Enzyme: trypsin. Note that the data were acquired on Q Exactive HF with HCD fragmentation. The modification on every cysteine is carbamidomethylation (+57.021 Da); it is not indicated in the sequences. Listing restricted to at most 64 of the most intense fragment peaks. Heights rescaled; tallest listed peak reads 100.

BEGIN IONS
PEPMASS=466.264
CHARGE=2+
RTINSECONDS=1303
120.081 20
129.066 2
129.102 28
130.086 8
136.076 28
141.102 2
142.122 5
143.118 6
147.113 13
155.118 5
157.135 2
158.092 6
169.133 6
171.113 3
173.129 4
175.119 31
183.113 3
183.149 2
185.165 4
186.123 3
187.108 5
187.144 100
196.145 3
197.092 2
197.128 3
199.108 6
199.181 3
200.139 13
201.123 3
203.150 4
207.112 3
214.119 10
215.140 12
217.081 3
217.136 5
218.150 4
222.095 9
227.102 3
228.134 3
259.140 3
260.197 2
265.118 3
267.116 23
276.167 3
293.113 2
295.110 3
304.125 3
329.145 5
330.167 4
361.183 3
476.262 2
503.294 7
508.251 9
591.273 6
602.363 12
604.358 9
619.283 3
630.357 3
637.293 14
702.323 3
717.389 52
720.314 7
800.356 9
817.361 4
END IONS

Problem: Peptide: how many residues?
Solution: Number of residues: 8.

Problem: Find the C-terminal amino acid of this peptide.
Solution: R (arginine).

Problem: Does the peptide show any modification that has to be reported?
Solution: None to report.

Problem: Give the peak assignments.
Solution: [(175.119, "y1 +R"), (276.167, "y2 +T"), (503.294, "y4 +NI"), (602.363, "y5 +V"), (717.389, "y6 +D"), (215.140, "b2 +TI"), (330.167, "b3 +D"), (158.092, "y1-17"), (259.140, "y2-17"), (197.128, "b2-18"), (187.144, "a2"), (186.123, "int. VN-28"), (200.139, "int. NI-28"), (214.119, "int. VN"), (228.134, "int. NI"), (329.145, "int. DVN")]

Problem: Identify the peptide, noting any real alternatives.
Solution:
  TIDVNITR [0.99]